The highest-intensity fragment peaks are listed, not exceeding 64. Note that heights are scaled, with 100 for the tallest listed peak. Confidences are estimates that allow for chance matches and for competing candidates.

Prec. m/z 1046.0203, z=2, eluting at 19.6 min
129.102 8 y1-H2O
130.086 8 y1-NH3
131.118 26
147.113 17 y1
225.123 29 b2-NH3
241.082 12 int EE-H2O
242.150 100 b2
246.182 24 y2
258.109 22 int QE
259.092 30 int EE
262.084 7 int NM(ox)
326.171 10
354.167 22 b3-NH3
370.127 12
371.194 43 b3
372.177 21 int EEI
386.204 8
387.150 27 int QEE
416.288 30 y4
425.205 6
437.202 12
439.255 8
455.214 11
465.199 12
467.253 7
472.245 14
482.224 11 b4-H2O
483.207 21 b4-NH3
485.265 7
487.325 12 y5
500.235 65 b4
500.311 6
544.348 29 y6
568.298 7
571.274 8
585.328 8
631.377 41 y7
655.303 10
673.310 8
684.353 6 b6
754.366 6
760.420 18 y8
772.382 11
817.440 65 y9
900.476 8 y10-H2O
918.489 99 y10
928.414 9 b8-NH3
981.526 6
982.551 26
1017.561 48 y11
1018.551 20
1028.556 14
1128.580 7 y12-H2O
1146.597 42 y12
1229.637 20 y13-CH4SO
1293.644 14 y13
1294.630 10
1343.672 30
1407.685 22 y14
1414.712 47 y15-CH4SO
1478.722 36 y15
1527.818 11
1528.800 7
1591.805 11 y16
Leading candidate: LQEEIANM(ox)EVTGESGAGLVK
Conf.: 99%
Mass error: +2.8 ppm | Intensity explained: 76% | Bonds covered: 17 of 19 | Neutral mass: 2090.026 Da | Order not shown by the fragments: L1-Q2, G17-L18

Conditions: The sample is from Vibrio cholerae O1 biovar El Tor str. N16961. Membrane fractions of Vibrio cholerae wild type, a glpG deletion mutant and an rssP insertion mutant were compared by label-free proteomics. The aim was to find proteins that need the rhomboid proteases GlpG or RssP for membrane localization. Sample details: strain: N16961; material: membrane fraction; fraction: gel band 10. Digestion enzyme: trypsin. MS/MS acquired on Orbitrap Fusion Lumos.